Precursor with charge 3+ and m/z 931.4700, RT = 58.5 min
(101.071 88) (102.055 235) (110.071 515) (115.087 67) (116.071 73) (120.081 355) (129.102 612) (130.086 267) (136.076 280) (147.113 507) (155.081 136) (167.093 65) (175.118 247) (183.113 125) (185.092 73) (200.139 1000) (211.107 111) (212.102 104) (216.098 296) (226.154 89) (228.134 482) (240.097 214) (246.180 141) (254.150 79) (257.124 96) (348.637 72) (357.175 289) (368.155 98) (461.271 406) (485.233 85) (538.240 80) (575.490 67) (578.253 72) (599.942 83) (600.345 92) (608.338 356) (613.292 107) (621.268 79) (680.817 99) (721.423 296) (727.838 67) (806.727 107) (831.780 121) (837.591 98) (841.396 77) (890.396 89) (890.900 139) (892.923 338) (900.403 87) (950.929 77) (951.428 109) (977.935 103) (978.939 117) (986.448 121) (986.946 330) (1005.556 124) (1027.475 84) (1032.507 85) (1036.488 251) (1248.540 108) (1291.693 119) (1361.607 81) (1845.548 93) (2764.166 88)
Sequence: NLEQQVNHSQQGHTNANAVLFSQVK via the M+1 peak [probable, 85%]
Chemical formula: C118H187N39O40
Calculated monoisotopic mass: 2790.3798 Da
Share of listed intensity explained: 63%
Bonds covered: 13 of 24
Observed mass: 2791.388 Da (M+1 peak)
Residues the ladder does not order: N1-L2, V6-H13, T14-A16, S22-Q23
Identified fragments: 147.113 -> y1+, 246.180 -> y2+, 461.271 -> y4+, 608.338 -> y5+, 721.423 -> y6+, 1005.556 -> y9+, 1291.693 -> y12+, 228.134 -> b2+, 357.175 -> b3+, 485.233 -> b4+, 613.292 -> b5+, 950.929 -> b17++, 986.448 -> b18++, 129.102 -> y1-H2O+, 130.086 -> y1-NH3+, 211.107 -> b2-NH3+, 977.935 -> b18-NH3++, 1027.475 -> b19-NH3++, 200.139 -> a2+, 216.098 -> int SQ, 257.124 -> int QQ, 101.071 -> imm(Q), 102.055 -> imm(E), 110.071 -> imm(H), 120.081 -> imm(F), 951.428 -> b17++ 13C, 986.946 -> b18++ 13C

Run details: The origin of the sample is Homo sapiens. The sample: material: peripheral blood mononuclear cells; treatment: inflammatory stimulation plus dexamethasone; extract: nuclear proteins; method: Q Exactive LC-MS/MS. Proteolysis was carried out with trypsin. Note that fragmentation was by HCD.